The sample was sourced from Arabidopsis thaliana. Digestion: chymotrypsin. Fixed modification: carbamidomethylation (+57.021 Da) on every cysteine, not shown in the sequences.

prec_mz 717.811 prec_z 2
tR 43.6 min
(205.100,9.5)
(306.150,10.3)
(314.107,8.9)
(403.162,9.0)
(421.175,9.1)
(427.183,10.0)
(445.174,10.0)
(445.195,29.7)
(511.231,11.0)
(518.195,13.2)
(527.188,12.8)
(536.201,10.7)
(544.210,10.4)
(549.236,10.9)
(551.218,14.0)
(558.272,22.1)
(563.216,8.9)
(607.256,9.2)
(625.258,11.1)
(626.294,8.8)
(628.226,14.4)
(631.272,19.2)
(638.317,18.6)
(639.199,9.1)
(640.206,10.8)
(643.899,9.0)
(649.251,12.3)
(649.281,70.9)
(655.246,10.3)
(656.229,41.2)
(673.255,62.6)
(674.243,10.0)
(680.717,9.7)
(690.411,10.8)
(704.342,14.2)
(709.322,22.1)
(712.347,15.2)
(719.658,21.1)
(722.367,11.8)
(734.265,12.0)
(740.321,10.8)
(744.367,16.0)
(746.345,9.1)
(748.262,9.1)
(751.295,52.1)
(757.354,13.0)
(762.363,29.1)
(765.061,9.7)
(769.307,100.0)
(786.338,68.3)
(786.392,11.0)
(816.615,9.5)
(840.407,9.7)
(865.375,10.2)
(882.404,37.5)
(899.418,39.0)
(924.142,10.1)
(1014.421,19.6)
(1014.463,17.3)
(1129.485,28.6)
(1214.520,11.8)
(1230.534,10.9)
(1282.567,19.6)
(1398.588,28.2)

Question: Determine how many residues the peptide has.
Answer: It has 13 residues.

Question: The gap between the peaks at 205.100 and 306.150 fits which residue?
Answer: Peak-to-peak difference 101.050; matches threonine (T), residue mass 101.048.

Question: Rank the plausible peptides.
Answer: SGNNGNEILDDTW
Confidence: 99%

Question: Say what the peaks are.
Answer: y1 +W 205.100, y2 +T 306.150, y3 +D 421.175, y4 +D 536.201, y5 +L 649.281, y6 +I 762.363, b6 544.210, b7 +E 673.255, b8 +I 786.338, b9 +L 899.418, b10 +D 1014.463, b11 +D 1129.485, b12 +T 1230.534, y3-H2O 403.162, y4-H2O 518.195, y5-H2O 631.272, y6-H2O 744.367, b6-NH3 527.188, b7-H2O 655.246, b7-NH3 656.229, b8-NH3 769.307, b9-NH3 882.404, int(LDDT) 445.195

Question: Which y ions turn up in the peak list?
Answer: y1, y2, y3, y4, y5 and y6.

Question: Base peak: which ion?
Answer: m/z 769.307 represents b8-NH3, namely the first 8 residues (SGNNGNEI), charge 1+ after loss of ammonia.

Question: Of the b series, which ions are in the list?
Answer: b6, b7, b8, b9, b10, b11 and b12.

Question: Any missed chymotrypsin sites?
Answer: 1 in total, after L9.